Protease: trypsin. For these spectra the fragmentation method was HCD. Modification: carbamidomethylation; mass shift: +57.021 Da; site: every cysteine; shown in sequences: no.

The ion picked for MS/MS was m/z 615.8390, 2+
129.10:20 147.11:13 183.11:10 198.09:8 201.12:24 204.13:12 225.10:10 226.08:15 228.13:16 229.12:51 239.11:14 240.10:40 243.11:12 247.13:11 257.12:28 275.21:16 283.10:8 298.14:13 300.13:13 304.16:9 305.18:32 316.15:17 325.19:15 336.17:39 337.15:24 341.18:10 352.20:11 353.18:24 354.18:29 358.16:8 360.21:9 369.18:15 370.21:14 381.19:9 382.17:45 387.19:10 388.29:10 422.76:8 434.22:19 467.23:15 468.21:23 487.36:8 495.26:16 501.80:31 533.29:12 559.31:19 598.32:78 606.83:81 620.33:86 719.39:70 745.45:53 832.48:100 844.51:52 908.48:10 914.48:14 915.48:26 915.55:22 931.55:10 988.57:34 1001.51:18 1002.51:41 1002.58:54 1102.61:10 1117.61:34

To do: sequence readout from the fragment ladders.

The neutral mass of the precursor (m/z 615.8390, 2+) is 1229.663 Da.

With water plus a proton (19.018) as the starting point, the y ladder from the C-terminus reads:
y1 147.11: +128.09 = K
y2 204.13: +57.02 = G
y3 305.18: +101.05 = T
y4 434.22: +129.04 = E
y5 533.29: +99.07 = V
y6 620.33: +87.04 = S
y7 719.39: +99.06 = V
y8 832.48: +113.09 = L/I
y9 931.55: +99.07 = V
y10 988.57: +57.02 = G
y11 1102.61: +114.04 = N
From the last y ion to the intact peptide (MH+): 128.06 = Q

b fragments, read from the N-terminus, starting with one proton (1.007):
b2 243.11: +242.10 = maybe N + Q; order not shown
b3 300.13: +57.02 = G

So the match is QNGVLVSVETGK, and its mass works out to 1229.662 Da. The mass differences alone cannot distinguish L from I.

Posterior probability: 99%
Labelled peaks:
y1-H2O 129.10
y1 147.11
y2 204.13
b2-H2O 225.10
b2-NH3 226.08
b2 243.11
b3-NH3 283.10
b3 300.13
y3 305.18
b4-H2O 381.19
b4-NH3 382.17
y4 434.22
b5-NH3 495.26
y5 533.29
parent-H2O²⁺ 606.83
y6 620.33
y7 719.39
y8 832.48
b9-H2O 908.48
y9 931.55
y10 988.57
y11 1102.61
Looks chimeric with: LDSAVEEVIKK [z=2] - b2 229.12, y2 275.21, b3 316.15, b4 387.19, y3 388.29, y4 487.36, y6 745.45, y7 844.51, y8 915.55, y9 1002.58, y10 1117.61